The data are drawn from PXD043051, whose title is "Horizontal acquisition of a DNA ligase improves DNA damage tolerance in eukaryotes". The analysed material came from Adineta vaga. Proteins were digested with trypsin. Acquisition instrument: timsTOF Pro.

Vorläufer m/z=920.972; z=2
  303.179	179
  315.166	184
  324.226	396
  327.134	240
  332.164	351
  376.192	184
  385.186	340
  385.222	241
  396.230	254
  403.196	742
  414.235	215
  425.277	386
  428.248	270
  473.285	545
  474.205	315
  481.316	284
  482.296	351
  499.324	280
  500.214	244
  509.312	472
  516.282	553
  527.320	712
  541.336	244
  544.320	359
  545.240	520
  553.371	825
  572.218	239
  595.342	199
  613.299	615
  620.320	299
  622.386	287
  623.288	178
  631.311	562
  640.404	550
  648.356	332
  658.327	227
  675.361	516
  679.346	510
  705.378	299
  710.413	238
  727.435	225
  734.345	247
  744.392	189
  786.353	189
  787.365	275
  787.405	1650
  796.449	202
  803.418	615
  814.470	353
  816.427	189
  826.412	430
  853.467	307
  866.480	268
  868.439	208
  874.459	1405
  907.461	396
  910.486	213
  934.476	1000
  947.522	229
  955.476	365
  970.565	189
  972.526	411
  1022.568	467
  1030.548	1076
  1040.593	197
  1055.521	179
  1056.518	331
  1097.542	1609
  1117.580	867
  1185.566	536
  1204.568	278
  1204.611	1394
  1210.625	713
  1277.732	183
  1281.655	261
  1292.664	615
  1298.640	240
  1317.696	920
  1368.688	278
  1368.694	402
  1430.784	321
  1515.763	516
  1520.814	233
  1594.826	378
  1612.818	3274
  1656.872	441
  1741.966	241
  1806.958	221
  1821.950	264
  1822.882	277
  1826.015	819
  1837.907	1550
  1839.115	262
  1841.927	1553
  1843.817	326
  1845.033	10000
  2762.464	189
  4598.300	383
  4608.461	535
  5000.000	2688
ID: DIPFSAIYFPAYAHTK - 0.99
Modified residues: none; Chemical formula: C90H125N19O23; Calculated mass: 1839.9196 Da; Share of listed intensity explained: 25%; Precursor neutral mass: 1839.929 Da; Residues whose order the peaks leave open: D1-I2, P10-A13, H14-K16
Peak annotations: 385.222: y3, 403.196: int. PFSA, 516.282: int. PFSAI, 613.299: b6-H2O, 631.311: b6, 679.346: int. PFSAIY, 744.392: b7, 787.405: y7, 907.461: b8, 934.476: y8, 1097.542: y9, 1204.611: b11-H2O, 1210.625: y10, 1281.655: y11, 1368.694: y12, 1515.763: y13, 1594.826: y14-H2O, 1612.818: y14
Likely co-fragmented peptide: YYFAIETSYGTTADLK [z=2] - 327.134: b2, 474.205: b3, 545.240: b4, 648.356: y6, 658.327: b5, 705.378: y7, 787.365: b6, 868.439: y8, 955.476: y9, 1056.518: y10, 1185.566: y11, 1298.640: y12